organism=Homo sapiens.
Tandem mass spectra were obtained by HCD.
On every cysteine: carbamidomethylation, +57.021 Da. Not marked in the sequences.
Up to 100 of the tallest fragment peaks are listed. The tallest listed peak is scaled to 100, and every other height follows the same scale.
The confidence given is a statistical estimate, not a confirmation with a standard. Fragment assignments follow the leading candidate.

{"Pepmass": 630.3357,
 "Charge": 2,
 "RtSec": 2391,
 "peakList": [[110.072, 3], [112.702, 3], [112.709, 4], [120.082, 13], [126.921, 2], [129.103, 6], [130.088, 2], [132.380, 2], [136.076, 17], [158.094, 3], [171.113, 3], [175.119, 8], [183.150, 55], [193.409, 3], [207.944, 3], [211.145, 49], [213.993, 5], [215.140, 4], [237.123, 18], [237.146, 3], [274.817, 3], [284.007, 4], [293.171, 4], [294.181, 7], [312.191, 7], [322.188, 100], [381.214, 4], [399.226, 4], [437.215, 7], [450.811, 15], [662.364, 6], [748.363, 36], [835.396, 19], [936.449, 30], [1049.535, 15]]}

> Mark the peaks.
175.119 is y_1 +R, 322.188 is y_2 +F, 437.215 is y_3 +D, 748.363 is y_6 +PVD, 835.396 is y_7 +S, 936.449 is y_8 +T, 1049.535 is y_9 +L, 211.145 is b_2 +LP, 158.094 is y_1-NH3, 183.150 is a_2, 215.140 is int. LT, 294.181 is int. PLT-H2O, 312.191 is int. PLT, 399.226 is int. PLTS, 120.082 is imm(F)

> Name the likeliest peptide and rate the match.
LPLTSPVDDFR
Posterior probability: 99%

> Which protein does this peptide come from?
Occludin (OCLN, Q16625), residues 354 to 364.